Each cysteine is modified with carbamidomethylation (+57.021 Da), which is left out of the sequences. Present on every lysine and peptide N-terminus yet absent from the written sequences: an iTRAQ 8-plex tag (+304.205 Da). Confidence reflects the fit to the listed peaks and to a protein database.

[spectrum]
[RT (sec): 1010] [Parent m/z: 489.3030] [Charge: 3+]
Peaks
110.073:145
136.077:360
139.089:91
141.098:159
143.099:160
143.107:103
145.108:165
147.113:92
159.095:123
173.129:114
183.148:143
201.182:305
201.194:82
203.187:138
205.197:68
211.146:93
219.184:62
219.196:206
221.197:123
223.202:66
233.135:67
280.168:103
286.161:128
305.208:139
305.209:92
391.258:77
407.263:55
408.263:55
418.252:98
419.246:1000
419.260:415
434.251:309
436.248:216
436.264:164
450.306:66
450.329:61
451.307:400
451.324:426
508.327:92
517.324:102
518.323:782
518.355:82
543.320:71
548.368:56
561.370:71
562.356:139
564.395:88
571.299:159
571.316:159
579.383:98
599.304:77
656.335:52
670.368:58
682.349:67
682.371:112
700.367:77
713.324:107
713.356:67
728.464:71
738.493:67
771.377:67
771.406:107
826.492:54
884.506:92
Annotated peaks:
| m/z | ion |
|---|---|
| 451.324 | y1+ +K |
| 564.395 | y2+ +I |
| 419.260 | b1+ +N |
| 518.323 | b2+ +V |
| 728.464 | b4+ +PL |
| 884.506 | b6-H2O+ |
| 391.258 | a1+ |
Candidates:
1. NVPLSSIK, very strong, 98%
PTMs: only the fixed ones
Theoretical neutral mass: 1464.9125 Da
Backbone bonds with an ion: 5 of 7
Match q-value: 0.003
Measured neutral mass: 1464.887 Da
Order not fixed by the main ion series: P3-L4

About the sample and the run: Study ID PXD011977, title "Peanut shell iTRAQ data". Organism of origin: Arachis hypogaea. Sample details: run type: fraction series; material: shell; extract: high-pH reversed-phase peptide fraction; itraq channels: mixed treatment conditions. The digest was prepared with trypsin. MS/MS acquired on TripleTOF 5600.